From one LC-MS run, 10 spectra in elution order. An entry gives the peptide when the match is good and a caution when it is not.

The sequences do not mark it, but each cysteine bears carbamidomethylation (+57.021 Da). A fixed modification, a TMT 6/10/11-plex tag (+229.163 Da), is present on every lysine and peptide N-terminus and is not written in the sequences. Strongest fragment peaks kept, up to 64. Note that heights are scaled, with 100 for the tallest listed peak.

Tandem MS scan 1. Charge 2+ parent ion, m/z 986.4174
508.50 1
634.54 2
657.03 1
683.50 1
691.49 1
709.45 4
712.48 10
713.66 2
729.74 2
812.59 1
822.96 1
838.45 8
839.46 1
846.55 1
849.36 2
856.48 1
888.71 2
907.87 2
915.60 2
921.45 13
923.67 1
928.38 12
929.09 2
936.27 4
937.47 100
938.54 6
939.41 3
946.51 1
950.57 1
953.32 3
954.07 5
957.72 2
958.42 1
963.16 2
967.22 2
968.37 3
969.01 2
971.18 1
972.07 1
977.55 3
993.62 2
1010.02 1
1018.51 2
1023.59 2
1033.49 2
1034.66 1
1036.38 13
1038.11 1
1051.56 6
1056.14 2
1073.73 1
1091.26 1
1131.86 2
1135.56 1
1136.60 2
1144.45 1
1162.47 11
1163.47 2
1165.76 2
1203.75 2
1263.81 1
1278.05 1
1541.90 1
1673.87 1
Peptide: MFSNPDN(+0.98)GS(+79.97)PAMTHR
Match confidence: very low, 35%
Competing matches: anything else, medium, 65%
Neutral mass: 1970.820 Da
Annotation: 709.45 (b4), 712.48 (y6), 713.66 (y6+i), 838.45 (y8-H3PO4), 839.46 (y8-H3PO4+i), 921.45 (b6), 936.27 (y8), 937.47 (prec-H3PO4^2), 953.32 (y9-H3PO4), 977.55 (prec-H2O^2), 1018.51 (b7-H2O), 1036.38 (b7), 1051.56 (y9), 1162.47 (b9-H3PO4), 1163.47 (b9-H3PO4+i), 1165.76 (y11-H3PO4)

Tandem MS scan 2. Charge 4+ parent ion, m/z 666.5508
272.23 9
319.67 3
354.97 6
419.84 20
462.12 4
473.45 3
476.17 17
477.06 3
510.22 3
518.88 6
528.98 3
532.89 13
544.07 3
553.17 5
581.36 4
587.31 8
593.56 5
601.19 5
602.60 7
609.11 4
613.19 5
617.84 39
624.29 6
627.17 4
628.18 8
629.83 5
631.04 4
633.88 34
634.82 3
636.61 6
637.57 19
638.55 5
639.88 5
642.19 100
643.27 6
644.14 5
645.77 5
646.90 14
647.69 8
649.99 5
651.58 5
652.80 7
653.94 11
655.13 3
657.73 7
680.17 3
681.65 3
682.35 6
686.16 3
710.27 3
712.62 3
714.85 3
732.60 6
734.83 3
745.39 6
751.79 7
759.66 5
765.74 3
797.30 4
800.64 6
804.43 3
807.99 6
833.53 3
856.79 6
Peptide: VDHGAEIITQS(+79.97)PSRS(+79.97)SVAS(+79.97)PR
Match confidence: very low, 20%
Competing matches: VDHGAEIITQS(+79.97)PSRSS(+79.97)VAS(+79.97)PR, very low, 20%; VDHGAEIITQS(+79.97)PS(+79.97)RSSVAS(+79.97)PR, very low, 20%; VDHGAEIITQSPSRS(+79.97)S(+79.97)VAS(+79.97)PR, very low, 10%; anything else, very low, 30%
Neutral mass: 2662.174 Da
Annotation under the best match: 272.23 (y2), 419.84 (b6^2), 476.17 (b7^2), 532.89 (b8^2), 581.36 (b3), 642.19 (prec-H3PO4^4)

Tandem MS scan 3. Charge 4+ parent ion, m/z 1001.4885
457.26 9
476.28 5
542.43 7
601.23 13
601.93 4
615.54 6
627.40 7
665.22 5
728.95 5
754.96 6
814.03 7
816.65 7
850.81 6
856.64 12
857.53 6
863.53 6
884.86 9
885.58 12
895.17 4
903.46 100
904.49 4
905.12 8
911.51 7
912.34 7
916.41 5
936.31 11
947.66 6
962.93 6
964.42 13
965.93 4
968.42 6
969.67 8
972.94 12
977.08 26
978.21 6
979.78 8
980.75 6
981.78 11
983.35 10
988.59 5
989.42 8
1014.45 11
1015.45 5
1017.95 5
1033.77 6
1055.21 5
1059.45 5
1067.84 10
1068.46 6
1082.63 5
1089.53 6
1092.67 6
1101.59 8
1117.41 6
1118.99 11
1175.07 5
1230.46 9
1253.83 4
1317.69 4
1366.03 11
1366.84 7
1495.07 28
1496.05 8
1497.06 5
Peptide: GSPGSIQGTPCPGTQLGPQPAASPSQLPADQS(+79.97)PHTLR picked at isotope +1
Match confidence: medium, 70%
Competing matches: GSPGSIQGTPCPGTQLGPQPAASPSQLPADQSPHT(+79.97)LR picked at isotope +1, very low, 10%; anything else, very low, 20%
Neutral mass: 4001.925 Da (M+1 peak)
Annotation under the best match: 457.26 (b8^2), 601.23 (y10^2), 856.64 (b7), 885.58 (a8), 964.42 (y28-H3PO4^3 or y27^3), 1014.45 (b9), 1089.53 (y20^2), 1366.03 (y26^2), 1495.07 (y28^2)

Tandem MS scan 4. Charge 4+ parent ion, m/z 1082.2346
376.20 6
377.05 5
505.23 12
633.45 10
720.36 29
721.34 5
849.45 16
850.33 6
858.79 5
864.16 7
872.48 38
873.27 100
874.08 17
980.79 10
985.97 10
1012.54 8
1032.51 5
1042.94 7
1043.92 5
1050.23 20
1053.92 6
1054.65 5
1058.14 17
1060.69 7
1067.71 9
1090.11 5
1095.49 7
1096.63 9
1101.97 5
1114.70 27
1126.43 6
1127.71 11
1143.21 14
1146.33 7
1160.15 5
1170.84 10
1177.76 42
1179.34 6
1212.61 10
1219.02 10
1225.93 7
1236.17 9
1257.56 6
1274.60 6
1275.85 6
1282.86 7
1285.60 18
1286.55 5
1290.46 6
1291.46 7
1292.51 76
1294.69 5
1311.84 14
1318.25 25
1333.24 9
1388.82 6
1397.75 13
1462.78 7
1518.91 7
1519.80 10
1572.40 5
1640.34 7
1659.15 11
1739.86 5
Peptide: TPGDFNYAYQKPENAAGS(+79.97)PDEEDYDYESQEK picked at isotope +1
Match confidence: low, 55%
Competing matches: TPGDFN(+0.98)YAYQKPENAAGSPDEEDY(+79.97)DYESQEK, very low, 35%; TPGDFNYAYQ(+0.98)KPENAAGSPDEEDY(+79.97)DYESQEK, very low, 10%
Neutral mass: 4324.909 Da (M+1 peak)
Annotation under the best match: 376.20 (y1), 505.23 (y2), 633.45 (y3), 720.36 (y4), 721.34 (y4+i), 849.45 (y5), 850.33 (y5+i), 872.48 (b11^2), 980.79 (y21^3), 985.97 (b13^2), 1012.54 (y6), 1050.23 (y15^2), 1095.49 (b8), 1127.71 (y7), 1290.46 (y8), 1291.46 (y20^2)

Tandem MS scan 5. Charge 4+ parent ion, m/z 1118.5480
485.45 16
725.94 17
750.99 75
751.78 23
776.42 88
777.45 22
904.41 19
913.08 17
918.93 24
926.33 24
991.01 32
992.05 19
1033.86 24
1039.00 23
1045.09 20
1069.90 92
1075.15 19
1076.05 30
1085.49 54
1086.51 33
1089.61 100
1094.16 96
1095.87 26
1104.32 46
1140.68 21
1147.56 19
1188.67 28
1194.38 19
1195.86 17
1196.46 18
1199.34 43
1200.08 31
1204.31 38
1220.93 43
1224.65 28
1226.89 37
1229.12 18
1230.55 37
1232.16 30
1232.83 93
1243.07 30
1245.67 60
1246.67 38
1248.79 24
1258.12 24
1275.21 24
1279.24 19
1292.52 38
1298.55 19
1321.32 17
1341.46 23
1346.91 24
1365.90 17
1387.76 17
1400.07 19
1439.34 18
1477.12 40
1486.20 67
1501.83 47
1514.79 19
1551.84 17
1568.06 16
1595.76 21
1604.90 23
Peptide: EGS(+79.97)PLKEESLAREDS(+79.97)PLGSPGSQPGTPDEQPVFGK picked at isotope +1
Match confidence: low, 40%
Competing matches: EGS(+79.97)PLKEESLAREDSPLGS(+79.97)PGSQPGTPDEQPVFGK picked at isotope +1, very low, 15%; EGS(+79.97)PLKEES(+79.97)LAREDSPLGSPGSQPGTPDEQPVFGK picked at isotope +1, very low, 10%; EGSPLKEESLAREDS(+79.97)PLGS(+79.97)PGSQPGTPDEQPVFGK picked at isotope +1, very low, 5%; anything else, very low, 30%
Neutral mass: 4470.163 Da (M+1 peak)
Annotation under the best match: 750.99 (y12^2), 776.42 (y5), 777.45 (y5+i), 904.41 (y6), 991.01 (b23^3), 1075.15 (b15-H3PO4^2 or y29-H3PO4^3), 1076.05 (b26^3), 1094.16 (prec-H3PO4^4), 1196.46 (y21^2), 1226.89 (y30^3), 1229.12 (b17^2), 1245.67 (y9), 1246.67 (y9+i), 1248.79 (b18-H2O^2), 1346.91 (y10 or b33^3), 1439.34 (y26-H3PO4^2), 1486.20 (b23^2)

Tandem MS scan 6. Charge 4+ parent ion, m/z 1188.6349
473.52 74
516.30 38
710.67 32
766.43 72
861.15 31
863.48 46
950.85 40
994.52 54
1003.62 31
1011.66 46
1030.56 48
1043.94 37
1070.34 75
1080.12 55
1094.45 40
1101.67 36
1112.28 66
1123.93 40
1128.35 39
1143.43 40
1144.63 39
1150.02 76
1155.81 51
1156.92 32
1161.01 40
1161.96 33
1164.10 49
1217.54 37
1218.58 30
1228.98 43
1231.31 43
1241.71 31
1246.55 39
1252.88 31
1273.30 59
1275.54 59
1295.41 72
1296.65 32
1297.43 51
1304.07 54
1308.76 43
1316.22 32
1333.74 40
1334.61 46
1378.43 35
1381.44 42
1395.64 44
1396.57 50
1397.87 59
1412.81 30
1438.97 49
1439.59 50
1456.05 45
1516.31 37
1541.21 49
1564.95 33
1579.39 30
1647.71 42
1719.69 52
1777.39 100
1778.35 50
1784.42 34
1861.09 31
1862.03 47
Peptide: QDQSVQKEEELTLVVVPRPEGVGTESSTAPAPS(+79.97)PPVPK picked at isotope +1
Match confidence: medium, 65%
Competing matches: anything else, very low, 35%
Neutral mass: 4750.510 Da (M+1 peak)
Annotation: 473.52 (y2), 766.43 (y5), 1003.62 (y8-H3PO4), 1030.56 (y7), 1043.94 (b14^2), 1101.67 (y8), 1164.10 (prec-H3PO4^4), 1439.59 (y26^2), 1647.71 (b26^2), 1777.39 (b29^2), 1861.09 (b31^2)

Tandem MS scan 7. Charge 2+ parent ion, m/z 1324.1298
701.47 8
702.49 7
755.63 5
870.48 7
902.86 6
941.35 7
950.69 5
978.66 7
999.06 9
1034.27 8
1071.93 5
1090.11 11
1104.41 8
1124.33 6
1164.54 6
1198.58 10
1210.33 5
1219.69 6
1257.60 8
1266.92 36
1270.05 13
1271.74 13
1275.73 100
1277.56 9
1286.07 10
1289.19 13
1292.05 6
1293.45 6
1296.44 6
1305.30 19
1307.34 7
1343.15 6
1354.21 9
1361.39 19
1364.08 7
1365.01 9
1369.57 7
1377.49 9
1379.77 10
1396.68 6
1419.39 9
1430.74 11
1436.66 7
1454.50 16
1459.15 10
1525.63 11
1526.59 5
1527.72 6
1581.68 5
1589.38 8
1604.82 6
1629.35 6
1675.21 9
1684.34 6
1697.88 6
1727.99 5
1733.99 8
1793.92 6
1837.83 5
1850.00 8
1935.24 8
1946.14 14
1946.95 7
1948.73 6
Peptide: QNS(+79.97)ATESAESIEIYIPEAQTR picked at isotope +1
Match confidence: very low, 25%
Competing matches: QNSATES(+79.97)AESIEIYIPEAQTR picked at isotope +1, very low, 15%; QNSAT(+79.97)ESAESIEIYIPEAQTR picked at isotope +1, very low, 15%; anything else, low, 45%
Neutral mass: 2646.245 Da (M+1 peak)
Annotation under the best match: 701.47 (y6 or y12-H2O^2), 1210.33 (b9-NH3), 1219.69 (y10), 1296.44 (b10-H2O), 1419.39 (y12)

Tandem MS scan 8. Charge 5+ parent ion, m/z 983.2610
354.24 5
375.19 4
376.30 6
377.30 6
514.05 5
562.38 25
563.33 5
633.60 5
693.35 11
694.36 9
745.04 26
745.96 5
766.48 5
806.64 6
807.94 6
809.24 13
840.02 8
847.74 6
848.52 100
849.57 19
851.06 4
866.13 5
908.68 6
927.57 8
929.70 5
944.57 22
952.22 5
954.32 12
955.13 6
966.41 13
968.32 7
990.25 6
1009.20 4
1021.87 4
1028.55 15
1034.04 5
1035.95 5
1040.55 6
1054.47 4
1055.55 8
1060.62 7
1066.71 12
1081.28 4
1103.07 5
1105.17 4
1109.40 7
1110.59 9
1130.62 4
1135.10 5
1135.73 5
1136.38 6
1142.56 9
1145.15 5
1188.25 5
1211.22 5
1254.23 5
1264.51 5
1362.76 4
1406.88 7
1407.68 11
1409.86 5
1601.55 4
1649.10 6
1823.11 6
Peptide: YGTELNQGDMKPPS(+79.97)YDSDEGNETEVQPQQNSQLMWK picked at isotope +1
Match confidence: very low, 30%
Competing matches: YGTELNQGDMKPPSY(+79.97)DSDEGNETEVQPQQNSQLMWK picked at isotope +1, very low, 15%; YGTELNQGDMKPPSYDS(+79.97)DEGNETEVQPQQNSQLMWK picked at isotope +1, very low, 15%; YGTELNQGDMKPPSYDSDEGNET(+79.97)EVQPQQNSQLMWK picked at isotope +1, very low, 15%; anything else, very low, 25%
Neutral mass: 4911.269 Da (M+1 peak)
Annotation under the best match: 376.30 (y1), 562.38 (y2), 563.33 (y2+i), 693.35 (y3), 745.04 (y10^2), 806.64 (y4), 809.24 (y11^2), 848.52 (b11^2), 1110.59 (b15^2), 1135.73 (y7), 1188.25 (y18^2)

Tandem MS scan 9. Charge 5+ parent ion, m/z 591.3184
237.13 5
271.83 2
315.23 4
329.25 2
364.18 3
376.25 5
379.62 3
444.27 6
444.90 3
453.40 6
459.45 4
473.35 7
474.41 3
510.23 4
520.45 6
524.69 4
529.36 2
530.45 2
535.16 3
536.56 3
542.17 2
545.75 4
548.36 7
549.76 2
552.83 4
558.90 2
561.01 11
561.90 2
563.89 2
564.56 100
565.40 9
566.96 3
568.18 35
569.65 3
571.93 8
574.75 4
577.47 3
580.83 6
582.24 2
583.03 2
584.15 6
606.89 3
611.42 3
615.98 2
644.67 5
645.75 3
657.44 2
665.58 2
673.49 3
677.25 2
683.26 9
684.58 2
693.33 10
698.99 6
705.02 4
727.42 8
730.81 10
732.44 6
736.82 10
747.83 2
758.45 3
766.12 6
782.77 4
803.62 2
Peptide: VAEQTFIKDDYLETLSS(+79.97)PK picked at isotope +1
Match confidence: fairly high, 85%
Competing matches: VAEQTFIKDDYLETLS(+79.97)SPK picked at isotope +1, very low, 10%
Mods: phosphorylation on S17
Molecular formula: C122[13C]12H215N25[15N]3O43P
Neutral mass: 2951.556 Da (M+1 peak)
Annotation under the best match: 329.25 (b1), 376.25 (y1), 473.35 (y2), 529.36 (b3), 571.93 (prec-H3PO4^5), 657.44 (b4), 683.26 (y13^3), 727.42 (y4), 736.82 (b9-H2O^2), 758.45 (b5)

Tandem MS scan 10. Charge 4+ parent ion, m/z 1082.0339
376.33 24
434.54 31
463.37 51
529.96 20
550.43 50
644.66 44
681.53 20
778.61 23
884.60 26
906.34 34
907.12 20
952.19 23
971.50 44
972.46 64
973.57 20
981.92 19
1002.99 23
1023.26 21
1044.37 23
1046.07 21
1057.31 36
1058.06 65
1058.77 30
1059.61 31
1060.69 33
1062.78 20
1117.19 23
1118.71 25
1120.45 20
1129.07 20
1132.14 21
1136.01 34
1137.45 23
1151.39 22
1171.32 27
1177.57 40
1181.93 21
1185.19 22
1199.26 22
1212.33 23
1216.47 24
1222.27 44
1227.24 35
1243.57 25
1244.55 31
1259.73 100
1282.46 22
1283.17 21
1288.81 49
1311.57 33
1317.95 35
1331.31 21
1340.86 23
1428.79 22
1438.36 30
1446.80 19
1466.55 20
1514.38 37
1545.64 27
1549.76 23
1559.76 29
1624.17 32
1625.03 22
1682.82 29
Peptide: DLWPMVSPEDTQSLSFSEES(+79.97)PSKETSLDISSK picked at isotope +1
Match confidence: very low, 25%
Competing matches: DLWPMVSPEDTQSLSFSEESPSKETS(+79.97)LDISSK picked at isotope +1, very low, 10%; DLWPMVSPEDTQSLSFS(+79.97)EESPSKETSLDISSK picked at isotope +1, very low, 10%; DLWPMVSPEDTQSLS(+79.97)FSEESPSKETSLDISSK picked at isotope +1, very low, 10%; anything else, low, 45%
Neutral mass: 4324.106 Da (M+1 peak)
Annotation under the best match: 376.33 (y1), 463.37 (y2), 529.96 (b7^2), 550.43 (y3), 644.66 (b3), 778.61 (y5), 971.50 (b6), 1023.26 (b16-H2O^2), 1057.31 (prec-H3PO4^4), 1058.77 (b7), 1118.71 (y26^3), 1331.31 (b22-H3PO4^2), 1549.76 (b23-H2O^2)

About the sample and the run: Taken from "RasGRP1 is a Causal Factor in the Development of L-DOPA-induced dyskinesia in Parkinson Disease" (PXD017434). The sample is from Mus musculus. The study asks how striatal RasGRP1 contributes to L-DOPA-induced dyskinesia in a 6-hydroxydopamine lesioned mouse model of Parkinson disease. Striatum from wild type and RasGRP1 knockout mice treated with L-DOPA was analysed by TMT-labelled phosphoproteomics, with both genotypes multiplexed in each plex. Conditions of this sample: material: striatum; treatment: L-DOPA; extract: phosphopeptide enrichment (Fe-NTA). Proteolysis was carried out with trypsin. The instrument was Orbitrap Fusion, and the fragmentation method was CID. Fragment masses are of low resolution, good to about 0.5 m/z.